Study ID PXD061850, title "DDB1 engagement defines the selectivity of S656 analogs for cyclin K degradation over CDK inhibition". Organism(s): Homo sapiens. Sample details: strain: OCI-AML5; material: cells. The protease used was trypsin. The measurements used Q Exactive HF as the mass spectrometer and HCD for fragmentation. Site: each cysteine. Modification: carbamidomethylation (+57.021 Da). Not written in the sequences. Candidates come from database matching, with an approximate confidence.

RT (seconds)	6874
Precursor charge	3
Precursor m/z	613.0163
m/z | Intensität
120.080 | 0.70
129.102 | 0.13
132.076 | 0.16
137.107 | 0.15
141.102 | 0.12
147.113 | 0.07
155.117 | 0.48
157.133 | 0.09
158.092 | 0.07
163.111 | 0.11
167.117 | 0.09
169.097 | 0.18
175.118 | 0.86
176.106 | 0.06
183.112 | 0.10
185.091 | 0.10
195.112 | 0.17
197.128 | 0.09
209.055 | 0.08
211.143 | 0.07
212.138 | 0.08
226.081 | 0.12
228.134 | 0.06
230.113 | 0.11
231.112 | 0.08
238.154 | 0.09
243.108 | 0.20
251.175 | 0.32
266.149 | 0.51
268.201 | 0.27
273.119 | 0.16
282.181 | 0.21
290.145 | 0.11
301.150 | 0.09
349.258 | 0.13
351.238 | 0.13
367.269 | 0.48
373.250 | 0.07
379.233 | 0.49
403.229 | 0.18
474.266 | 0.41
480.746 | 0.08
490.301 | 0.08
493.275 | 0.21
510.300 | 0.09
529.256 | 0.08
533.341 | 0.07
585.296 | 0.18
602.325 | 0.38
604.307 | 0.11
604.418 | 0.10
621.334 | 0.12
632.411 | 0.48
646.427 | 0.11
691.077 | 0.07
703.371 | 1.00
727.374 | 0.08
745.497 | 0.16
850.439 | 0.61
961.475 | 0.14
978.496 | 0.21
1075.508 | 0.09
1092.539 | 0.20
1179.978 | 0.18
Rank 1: [Delta:H(2)C(2)]-LKVPPAINQFTQALDR, probable, 90%
Modifications: an acetaldehyde adduct on the N-terminus; Precursor error: +0.7 ppm; Intensity explained: 78%; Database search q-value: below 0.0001; Protein match: Large ribosomal subunit protein eL8 (RPL7A, P62424); Residues: 74-89; Neutral mass: 1836.027 Da
Fragment annotation: 120.080 [F immonium], 141.102 [int(PA-CO)], 158.092 [y1-NH3], 167.117 [int(PP-CO)], 169.097 [int(PA)], 175.118 [y1], 195.112 [int(PP)], 197.128 [int(VP)], 228.134 [int(IN)], 230.113 [int(TQ)], 243.108 [int(NQ)], 251.175 [b2-NH3], 266.149 [int(PPA)], 268.201 [b2], 273.119 [y2-NH3], 282.181 [int(PAI)], 290.145 [y2], 301.150 [int(TQA)], 349.258 [b3-H2O], 367.269 [b3], 373.250 [b7^2], 379.233 [int(PPAI)], 403.229 [y3], 474.266 [y4], 480.746 [y8-H2O^2], 493.275 [int(PPAIN)], 585.296 [y5-NH3], 602.325 [y5], 604.418 [a6], 621.334 [int(PPAINQ)], 632.411 [b6], 703.371 [y6], 727.374 [y13-NH3^2], 745.497 [b7], 850.439 [y7], 961.475 [y8-NH3], 978.496 [y8], 1075.508 [y9-NH3], 1092.539 [y9]